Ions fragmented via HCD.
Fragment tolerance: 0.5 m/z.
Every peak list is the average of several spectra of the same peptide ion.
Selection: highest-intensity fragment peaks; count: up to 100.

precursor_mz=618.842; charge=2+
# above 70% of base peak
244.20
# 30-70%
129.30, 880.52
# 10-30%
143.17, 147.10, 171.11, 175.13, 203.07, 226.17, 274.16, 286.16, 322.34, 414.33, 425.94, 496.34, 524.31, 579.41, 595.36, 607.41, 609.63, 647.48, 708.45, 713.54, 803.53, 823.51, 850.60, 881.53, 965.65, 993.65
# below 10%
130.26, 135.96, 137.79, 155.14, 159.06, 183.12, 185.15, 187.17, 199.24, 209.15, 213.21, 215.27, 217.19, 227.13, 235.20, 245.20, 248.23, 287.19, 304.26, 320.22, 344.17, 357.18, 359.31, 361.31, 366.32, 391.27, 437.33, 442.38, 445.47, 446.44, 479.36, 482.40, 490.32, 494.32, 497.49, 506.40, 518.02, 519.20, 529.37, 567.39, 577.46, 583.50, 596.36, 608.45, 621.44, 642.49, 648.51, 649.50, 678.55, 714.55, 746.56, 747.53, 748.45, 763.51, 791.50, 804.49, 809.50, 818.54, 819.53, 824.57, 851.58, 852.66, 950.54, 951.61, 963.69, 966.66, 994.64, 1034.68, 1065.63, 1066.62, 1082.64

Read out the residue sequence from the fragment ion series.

Precursor (2+) at m/z 618.842: neutral mass 1235.669 Da.

y ions, from the C-terminus, starting at water plus a proton (19.018):
y1 147.10: +128.08 = K/Q
y2 244.20: +97.10 = P
y4 414.33: +170.13 = tentatively A + V, or G + L/I, order unknown
y5 529.37: +115.04 = D
y6 642.49: +113.12 = L/I
y7 713.54: +71.05 = A
y8 850.60: +137.06 = H
y9 963.69: +113.09 = L/I
y10 1034.68: +70.99 = A
Last y -> MH+ (whole peptide): 202.00 = tentatively A + M, or C + V, or D + S, or T + T, order unknown

The b series is read from the N-terminus and starts from a proton (1.007):
b2 203.07: +202.06 = tentatively A + M, or C + V, or D + S, or T + T, order unknown
b3 274.16: +71.09 = A
b5 524.31: +250.15 = tentatively C + F, or C + M(+15.99), or H + L/I, or S + Y, order unknown
b6 595.36: +71.05 = A
b7 708.45: +113.09 = L/I
b8 823.51: +115.06 = D
b9 880.52: +57.01 = G
b10 993.65: +113.13 = L/I
From the final b ion to the whole peptide (MH+ minus water): 225.02 = tentatively K/Q + P, order unknown

Result: {202.06}ALHALDGLP(K/Q), incomplete where a mass is shown. L = Leu or Ile.

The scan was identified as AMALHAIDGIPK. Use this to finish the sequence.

202.06 Da is AM, whose residues add up to 202.078.
Total: 1235.670 Da calculated, 1235.669 Da from the precursor.

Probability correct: 99%
Peak annotations: 244.20 [y2]; 129.30 [y1-H2O]; 880.52 [b9]; 274.16 [b3]; 595.36 [b6]; 993.65 [b10]; 147.10 [y1]; 175.13 [a2]; 850.60 [y8]; 425.94 [y8++]; 713.54 [y7]; 226.17 [y2-H2O]; 203.07 [b2]; 524.31 [b5]; 881.53 [b9 isotope]; 823.51 [b8]; 414.33 [y4]; 708.45 [b7]; 496.34 [a5]; 642.49 [y6]; 506.40 [b5-H2O]; 851.58 [y8 isotope]; 185.15 [b2-H2O]; 963.69 [y9]; 1034.68 [y10]; 596.36 [b6 isotope]; 714.55 [y7 isotope]; 824.57 [b8 isotope]; 529.37 [y5]; 994.64 [b10 isotope]; 359.31 [a4]; 567.39 [a6]